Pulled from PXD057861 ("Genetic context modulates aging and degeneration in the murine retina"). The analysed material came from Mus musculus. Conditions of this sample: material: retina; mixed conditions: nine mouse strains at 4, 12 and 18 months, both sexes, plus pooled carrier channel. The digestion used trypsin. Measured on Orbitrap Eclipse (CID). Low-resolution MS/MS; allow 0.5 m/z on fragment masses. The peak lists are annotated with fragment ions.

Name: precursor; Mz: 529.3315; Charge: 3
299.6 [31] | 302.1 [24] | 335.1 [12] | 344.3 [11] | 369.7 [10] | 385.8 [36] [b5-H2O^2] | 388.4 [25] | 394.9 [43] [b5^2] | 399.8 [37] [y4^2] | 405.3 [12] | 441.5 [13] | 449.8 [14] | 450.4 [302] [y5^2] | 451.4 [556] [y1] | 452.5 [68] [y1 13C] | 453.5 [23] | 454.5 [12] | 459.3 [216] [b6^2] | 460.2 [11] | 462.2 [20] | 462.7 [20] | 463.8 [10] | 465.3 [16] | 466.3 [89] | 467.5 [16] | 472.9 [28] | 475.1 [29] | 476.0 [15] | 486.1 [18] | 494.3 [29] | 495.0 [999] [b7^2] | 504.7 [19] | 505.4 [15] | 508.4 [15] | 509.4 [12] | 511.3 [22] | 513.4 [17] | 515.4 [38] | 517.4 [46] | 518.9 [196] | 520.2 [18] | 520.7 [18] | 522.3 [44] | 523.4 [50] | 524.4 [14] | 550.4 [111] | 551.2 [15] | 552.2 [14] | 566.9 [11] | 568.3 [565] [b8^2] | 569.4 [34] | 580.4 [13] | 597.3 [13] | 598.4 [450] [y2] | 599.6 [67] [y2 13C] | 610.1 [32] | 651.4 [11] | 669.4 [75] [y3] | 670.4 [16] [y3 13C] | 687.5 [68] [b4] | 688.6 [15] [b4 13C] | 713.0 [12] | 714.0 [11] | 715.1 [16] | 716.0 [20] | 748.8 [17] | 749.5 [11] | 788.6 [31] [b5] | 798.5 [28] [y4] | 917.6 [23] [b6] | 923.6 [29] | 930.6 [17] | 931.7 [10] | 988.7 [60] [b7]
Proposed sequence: [TMTpro]-ILGVTEAFK[TMTpro], 99%
Modified residues: a TMTpro tag on the N-terminus and a TMTpro tag on K9
Elemental formula: C62[13C]14H126N12[15N]4O19
Calculated mass: 1584.9736 Da
Precursor mass error: -0.6 ppm
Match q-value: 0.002
Organism: Mus musculus
Observed mass: 1584.973 Da
Residues whose order the peaks leave open: I1-V4